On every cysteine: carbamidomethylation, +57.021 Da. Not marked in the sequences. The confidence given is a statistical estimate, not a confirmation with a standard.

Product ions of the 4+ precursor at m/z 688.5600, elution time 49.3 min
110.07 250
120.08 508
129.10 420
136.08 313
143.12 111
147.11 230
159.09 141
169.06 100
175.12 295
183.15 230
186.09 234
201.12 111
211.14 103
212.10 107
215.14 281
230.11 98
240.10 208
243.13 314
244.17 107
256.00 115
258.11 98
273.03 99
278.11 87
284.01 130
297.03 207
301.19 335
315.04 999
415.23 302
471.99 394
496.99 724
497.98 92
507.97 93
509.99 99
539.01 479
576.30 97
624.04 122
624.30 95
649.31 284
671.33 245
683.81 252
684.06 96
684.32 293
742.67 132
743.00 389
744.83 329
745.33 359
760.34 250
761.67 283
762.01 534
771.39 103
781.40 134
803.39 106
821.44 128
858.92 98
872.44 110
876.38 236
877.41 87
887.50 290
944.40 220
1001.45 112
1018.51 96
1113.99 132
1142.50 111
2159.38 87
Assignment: QEPLGPGALHFDLRDDDDAEEEGPK with an M+1 precursor - high
Mods: none; Formula: C117H176N32O45; Monoisotopic mass: 2749.2467 Da; Explained intensity: 38%; Bonds covered: 8 of 24; Protein match: Ribosome quality control complex subunit TCF25 (TCF25, Q9BQ70); Location: 16-40; Neutral mass: 2750.211 Da (M+1 peak)
Labelled peaks:
110.07 250 imm(H)
120.08 508 imm(F)
129.10 420 y1-H2O
136.08 313 ?
143.12 111 ?
147.11 230 y1
159.09 141 ?
169.06 100 ?
175.12 295 ?
183.15 230 ?
186.09 234 ?
201.12 111 ?
211.14 103 ?
212.10 107 int(GPG)
215.14 281 ?
230.11 98 a2
240.10 208 b2-H2O
243.13 314 ?
244.17 107 y2
256.00 115 ?
258.11 98 b2
273.03 99 ?
278.11 87 ?
284.01 130 ?
297.03 207 ?
301.19 335 y3
315.04 999 ?
415.23 302 ?
471.99 394 ?
496.99 724 ?
497.98 92 ?
507.97 93 ?
509.99 99 ?
539.01 479 ?
576.30 97 ?
624.04 122 y23 4+
624.30 95 y23 4+ iso1
649.31 284 ?
671.33 245 ?
683.81 252 parent-H2O 4+
684.06 96 parent-NH3 4+
684.32 293 parent-NH3 4+ iso1
742.67 132 y20 3+
743.00 389 y20 3+ iso1
744.83 329 y13 2+
745.33 359 y13 2+ iso1
760.34 250 ?
761.67 283 y21 3+
762.01 534 y21 3+ iso1
771.39 103 ?
781.40 134 ?
803.39 106 ?
821.44 128 ?
858.92 98 ?
872.44 110 ?
876.38 236 ?
877.41 87 ?
887.50 290 ?
944.40 220 y16 2+
1001.45 112 ?
1018.51 96 ?
1113.99 132 ?
1142.50 111 ?
2159.38 87 ?

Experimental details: The sample derives from Homo sapiens. The spectra were recorded with HCD fragmentation.